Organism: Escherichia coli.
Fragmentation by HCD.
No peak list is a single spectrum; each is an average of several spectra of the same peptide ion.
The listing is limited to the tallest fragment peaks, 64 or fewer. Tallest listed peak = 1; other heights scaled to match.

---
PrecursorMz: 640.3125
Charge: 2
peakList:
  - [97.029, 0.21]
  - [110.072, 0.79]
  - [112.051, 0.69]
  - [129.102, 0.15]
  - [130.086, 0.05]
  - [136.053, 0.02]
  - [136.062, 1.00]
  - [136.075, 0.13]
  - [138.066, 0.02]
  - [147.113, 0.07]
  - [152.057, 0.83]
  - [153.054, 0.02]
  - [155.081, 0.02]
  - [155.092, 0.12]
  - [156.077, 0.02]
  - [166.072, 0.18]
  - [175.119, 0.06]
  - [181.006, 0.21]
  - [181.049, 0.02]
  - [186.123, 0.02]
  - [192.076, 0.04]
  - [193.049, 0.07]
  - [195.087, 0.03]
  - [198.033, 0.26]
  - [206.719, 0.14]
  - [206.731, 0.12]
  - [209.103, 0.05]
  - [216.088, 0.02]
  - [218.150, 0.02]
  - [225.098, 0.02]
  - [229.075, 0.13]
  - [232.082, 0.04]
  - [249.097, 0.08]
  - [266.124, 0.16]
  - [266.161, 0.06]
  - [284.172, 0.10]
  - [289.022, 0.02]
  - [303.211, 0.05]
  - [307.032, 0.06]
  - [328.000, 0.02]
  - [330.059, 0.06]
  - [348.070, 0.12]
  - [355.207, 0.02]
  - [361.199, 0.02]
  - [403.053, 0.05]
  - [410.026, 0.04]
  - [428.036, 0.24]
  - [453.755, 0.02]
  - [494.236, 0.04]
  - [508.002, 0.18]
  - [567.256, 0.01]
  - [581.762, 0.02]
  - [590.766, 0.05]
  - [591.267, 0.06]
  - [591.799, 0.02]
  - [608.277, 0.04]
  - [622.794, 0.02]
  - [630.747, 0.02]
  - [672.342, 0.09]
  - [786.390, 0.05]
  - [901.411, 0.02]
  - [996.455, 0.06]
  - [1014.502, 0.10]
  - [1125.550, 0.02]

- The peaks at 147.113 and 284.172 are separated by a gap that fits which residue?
  Gap 137.059: histidine (H), residue mass 137.059.

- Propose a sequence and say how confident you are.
  * HQIDNPGYAHK (99%)

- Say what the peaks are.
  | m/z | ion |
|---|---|
| 110.072 | imm. H |
| 266.124 | b_2 |
| 129.102 | y_1-H2O |
| 136.075 | imm. Y |
| 1014.502 | y_9 |
| 284.172 | y_2 |
| 672.342 | y_6 |
| 249.097 | b_2-NH3 |
| 147.113 | y_1 |
| 996.455 | b_9 |
| 266.161 | y_2-H2O |
| 130.086 | y_1-NH3 |
| 786.390 | y_7 |
| 608.277 | b_5 |
| 494.236 | b_4 |
| 355.207 | y_3 |
| 361.199 | b_3-H2O |
| 901.411 | y_8 |
| 1125.550 | y_10-NH3 |
| 567.256 | b_10^2+ |